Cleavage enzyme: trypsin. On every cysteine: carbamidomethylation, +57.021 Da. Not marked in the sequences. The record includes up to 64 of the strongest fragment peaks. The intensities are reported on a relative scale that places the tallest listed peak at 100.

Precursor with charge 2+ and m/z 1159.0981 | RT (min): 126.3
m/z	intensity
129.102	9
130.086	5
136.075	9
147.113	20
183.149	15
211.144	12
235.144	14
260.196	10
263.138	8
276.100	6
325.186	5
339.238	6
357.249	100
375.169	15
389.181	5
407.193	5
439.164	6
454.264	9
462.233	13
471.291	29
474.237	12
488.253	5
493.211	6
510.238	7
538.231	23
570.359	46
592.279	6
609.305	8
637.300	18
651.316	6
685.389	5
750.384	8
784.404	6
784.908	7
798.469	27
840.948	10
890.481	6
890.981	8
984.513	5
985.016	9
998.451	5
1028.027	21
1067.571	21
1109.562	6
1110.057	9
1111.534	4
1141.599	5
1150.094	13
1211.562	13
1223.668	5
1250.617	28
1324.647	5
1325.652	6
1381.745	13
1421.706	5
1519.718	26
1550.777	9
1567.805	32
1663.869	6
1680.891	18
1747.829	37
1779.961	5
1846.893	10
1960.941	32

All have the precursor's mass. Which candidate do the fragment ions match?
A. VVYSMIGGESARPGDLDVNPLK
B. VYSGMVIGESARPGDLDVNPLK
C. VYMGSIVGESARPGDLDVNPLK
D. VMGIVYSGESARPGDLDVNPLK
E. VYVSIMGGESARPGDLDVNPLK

Chosen: B (VYSGMVIGESARPGDLDVNPLK). Matches (b and y ions) = 19 for A, 29 for B, 25 for C, 19 for D and 21 for E.

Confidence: secure
Explained peaks: y1-H2O at 129.102, y1-NH3 at 130.086, Imm-Y at 136.075, y1 at 147.113, internal-PL-CO at 183.149, internal-PL at 211.144, a2 at 235.144, y2 at 260.196, b2 at 263.138, internal-SGM at 276.100, internal-NPL at 325.186, y3-H2O at 339.238, y3 at 357.249, internal-SGMV at 375.169, b4-H2O at 389.181, b4 at 407.193, internal-YSGM at 439.164, y4-NH3 at 454.264, y4 at 471.291, a5 at 510.238, b5 at 538.231, y5 at 570.359, a6 at 609.305, b6 at 637.300, y6 at 685.389, b7 at 750.384, y15 2+ at 784.404, y15 2+ isotope at 784.908, y7 at 798.469, y16 2+ at 840.948, y17 2+ at 890.481, y17 2+ isotope at 890.981, y19 2+ at 984.513, y19 2+ isotope at 985.016, y20 2+ at 1028.027, y10 at 1067.571, y21 2+ at 1109.562, y21 2+ isotope at 1110.057, parent-H2O 2+ at 1150.094, y11 at 1223.668, b12 at 1250.617, y13 at 1381.745, b15 at 1519.718, y15-NH3 at 1550.777, y15 at 1567.805, y16-NH3 at 1663.869, y16 at 1680.891, b17 at 1747.829, y17 at 1779.961, b18 at 1846.893, b19 at 1960.941